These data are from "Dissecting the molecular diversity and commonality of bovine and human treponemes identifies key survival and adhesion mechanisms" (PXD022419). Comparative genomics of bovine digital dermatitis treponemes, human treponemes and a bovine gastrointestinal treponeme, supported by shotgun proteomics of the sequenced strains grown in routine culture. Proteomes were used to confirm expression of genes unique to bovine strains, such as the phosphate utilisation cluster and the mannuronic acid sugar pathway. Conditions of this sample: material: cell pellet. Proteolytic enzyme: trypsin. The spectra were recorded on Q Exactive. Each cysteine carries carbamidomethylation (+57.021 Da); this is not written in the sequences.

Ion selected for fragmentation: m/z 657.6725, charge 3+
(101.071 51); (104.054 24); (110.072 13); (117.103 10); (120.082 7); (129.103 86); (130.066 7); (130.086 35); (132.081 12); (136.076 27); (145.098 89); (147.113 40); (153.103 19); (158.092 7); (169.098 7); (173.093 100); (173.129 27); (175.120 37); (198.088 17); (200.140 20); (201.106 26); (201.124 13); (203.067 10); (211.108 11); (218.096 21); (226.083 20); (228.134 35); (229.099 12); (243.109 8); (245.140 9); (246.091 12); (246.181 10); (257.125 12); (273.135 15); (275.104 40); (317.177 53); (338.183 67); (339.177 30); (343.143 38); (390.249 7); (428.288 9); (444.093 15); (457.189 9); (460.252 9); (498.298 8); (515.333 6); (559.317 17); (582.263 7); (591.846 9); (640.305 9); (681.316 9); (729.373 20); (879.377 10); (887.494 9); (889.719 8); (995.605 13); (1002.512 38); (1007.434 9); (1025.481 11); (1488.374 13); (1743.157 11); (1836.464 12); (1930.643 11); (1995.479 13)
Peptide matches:
#1 TAVQNPMNIDEAKVNAQK - 90%
Mods: none
Calculated monoisotopic mass: 1969.9891 Da
Share of listed intensity explained: 41%
Backbone bonds with an ion: 7 of 17
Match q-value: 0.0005
Protein match: DNA topoisomerase 1 (topA, A0AA87NPK7)
Residues: 131-148
Precursor neutral mass: 1969.996 Da
Peak identities: b2 (173.093), a2 (145.098), y1-H2O (129.103), imm. Q (101.071), y1 (147.113), int NPM (343.143), y9 (1002.512), y1-NH3 (130.086), imm. M (104.054), y13++ (729.373), y5 (559.317), y4 (460.252), int NPMN (457.189), y8 (887.494)